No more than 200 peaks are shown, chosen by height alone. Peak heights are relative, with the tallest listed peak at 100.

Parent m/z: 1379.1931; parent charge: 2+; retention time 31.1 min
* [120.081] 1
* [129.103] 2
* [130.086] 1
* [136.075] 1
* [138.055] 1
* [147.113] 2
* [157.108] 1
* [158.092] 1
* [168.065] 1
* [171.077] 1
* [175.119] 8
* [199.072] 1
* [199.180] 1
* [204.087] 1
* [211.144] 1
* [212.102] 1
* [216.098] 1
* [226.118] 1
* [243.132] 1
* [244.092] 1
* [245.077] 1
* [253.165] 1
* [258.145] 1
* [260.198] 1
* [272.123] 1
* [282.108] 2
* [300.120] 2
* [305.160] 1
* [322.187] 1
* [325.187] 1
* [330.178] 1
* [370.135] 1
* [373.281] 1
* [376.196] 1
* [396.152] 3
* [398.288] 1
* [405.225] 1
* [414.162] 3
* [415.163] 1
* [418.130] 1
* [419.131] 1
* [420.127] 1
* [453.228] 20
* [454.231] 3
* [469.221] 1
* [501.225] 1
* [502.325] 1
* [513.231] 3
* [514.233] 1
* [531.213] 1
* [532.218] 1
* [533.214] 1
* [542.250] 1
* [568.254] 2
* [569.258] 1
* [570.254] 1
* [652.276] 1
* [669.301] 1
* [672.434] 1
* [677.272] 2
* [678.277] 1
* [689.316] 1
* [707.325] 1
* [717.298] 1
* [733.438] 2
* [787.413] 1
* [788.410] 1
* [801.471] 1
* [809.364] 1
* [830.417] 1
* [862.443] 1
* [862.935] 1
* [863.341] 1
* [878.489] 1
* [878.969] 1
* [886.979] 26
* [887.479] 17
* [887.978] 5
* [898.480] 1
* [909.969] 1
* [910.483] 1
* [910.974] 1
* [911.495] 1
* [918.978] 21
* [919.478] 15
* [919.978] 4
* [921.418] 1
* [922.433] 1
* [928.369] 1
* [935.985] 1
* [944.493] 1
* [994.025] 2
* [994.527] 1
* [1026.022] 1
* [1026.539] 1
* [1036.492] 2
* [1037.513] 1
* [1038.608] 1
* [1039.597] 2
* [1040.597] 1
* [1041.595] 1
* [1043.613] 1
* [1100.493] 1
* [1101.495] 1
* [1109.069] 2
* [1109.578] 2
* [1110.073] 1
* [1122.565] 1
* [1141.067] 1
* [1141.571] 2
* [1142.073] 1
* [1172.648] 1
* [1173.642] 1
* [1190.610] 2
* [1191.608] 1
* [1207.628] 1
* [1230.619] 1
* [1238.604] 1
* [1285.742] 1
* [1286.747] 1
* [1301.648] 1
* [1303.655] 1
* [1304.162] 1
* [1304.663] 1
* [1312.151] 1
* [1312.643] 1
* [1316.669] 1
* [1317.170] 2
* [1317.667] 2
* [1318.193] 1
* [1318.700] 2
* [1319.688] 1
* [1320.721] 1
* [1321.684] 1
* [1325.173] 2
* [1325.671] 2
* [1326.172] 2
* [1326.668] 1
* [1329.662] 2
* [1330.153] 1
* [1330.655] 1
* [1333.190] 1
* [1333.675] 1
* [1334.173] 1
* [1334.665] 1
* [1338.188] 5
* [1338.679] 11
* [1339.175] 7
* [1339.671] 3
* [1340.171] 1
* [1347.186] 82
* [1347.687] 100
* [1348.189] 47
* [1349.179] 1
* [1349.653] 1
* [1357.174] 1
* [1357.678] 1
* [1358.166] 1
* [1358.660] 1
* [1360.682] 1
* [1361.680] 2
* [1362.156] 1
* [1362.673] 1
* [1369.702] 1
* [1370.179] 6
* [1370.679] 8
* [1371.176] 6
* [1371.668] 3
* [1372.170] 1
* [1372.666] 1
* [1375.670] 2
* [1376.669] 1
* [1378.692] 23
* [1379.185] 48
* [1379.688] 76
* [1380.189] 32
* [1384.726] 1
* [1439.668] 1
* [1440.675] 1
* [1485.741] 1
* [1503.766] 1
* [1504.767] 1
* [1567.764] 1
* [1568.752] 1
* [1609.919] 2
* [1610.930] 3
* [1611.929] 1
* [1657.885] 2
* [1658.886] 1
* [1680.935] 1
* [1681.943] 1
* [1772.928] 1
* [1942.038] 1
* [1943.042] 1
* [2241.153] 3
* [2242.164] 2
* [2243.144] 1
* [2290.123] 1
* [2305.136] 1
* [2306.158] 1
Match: FSLETEVDLRKPLENLGM[Oxidation]TDMFR
Certainty: 0.90
Mass error: +7.4 ppm
Intensity explained: 77%
Backbone bonds with an ion: 13 of 22
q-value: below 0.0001
Protein's organism: Homo sapiens
Fragment ions: 175.119 y1, 322.187 y2, 453.228 y3, 568.254 y4, 669.301 y5, 1100.493 y9, 1439.668 y12, 1567.764 y13, 862.443 y14++, 918.978 y15++, 1026.022 y17++, 1141.067 y19++, 707.325 b6, 921.418 b8, 1190.610 b10, 1318.700 b11, 1657.885 b14, 1942.038 b17, 2305.136 b20, 157.108 y1-H2O, 158.092 y1-NH3, 305.160 y2-NH3, 652.276 y5-NH3, 809.364 y7-CH4SO, 1036.492 y9-CH4SO, 1375.670 y12-CH4SO, 1503.766 y13-CH4SO, 886.979 y15-CH4SO++, 909.969 y15-H2O++, 994.025 y17-CH4SO++, 1109.069 y19-CH4SO++, 330.178 b3-H2O, 689.316 b6-H2O, 2241.153 b20-CH4SO, 1347.186 parent-CH4SO++, 1370.179 parent-H2O++, 1379.185 parent++, 398.288 internal-LRK, 454.231 internal-PLEN, 120.081 imm(F), 569.258 y4 isotope, 887.479 y15-CH4SO++ isotope, 887.978 y15-CH4SO++ 2nd isotope, 919.478 y15++ isotope, 919.978 y15++ 2nd isotope, 994.527 y17-CH4SO++ isotope, 1101.495 y9 isotope, 1109.578 y19-CH4SO++ isotope, 1110.073 y19-CH4SO++ 2nd isotope, 1141.571 y19++ isotope, 1142.073 y19++ 2nd isotope, 1191.608 b10 isotope, 1347.687 parent-CH4SO++ isotope, 1348.189 parent-CH4SO++ 2nd isotope, 1370.679 parent-H2O++ isotope, 1371.176 parent-H2O++ 2nd isotope, 1371.668 parent-H2O++ 3rd isotope, 1376.669 y12-CH4SO isotope, 1379.688 parent++ isotope, 1380.189 parent++ 2nd isotope, 1440.675 y12 isotope, 1504.767 y13-CH4SO isotope, 1658.886 b14 isotope, 1943.042 b17 isotope, 2242.164 b20-CH4SO isotope, 2306.158 b20 isotope

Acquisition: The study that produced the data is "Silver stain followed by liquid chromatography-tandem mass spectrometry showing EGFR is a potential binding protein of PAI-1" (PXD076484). Sample: Homo sapiens. Recorded for this sample: strain: Panc-1; material: pancreatic ductal adenocarcinoma cells; treatment: pull-down with bait Flag-PAI-1; extract: anti-Flag immunoprecipitate. The peptides result from digestion with trypsin. Instrument: Q Exactive Plus; fragmentation: HCD.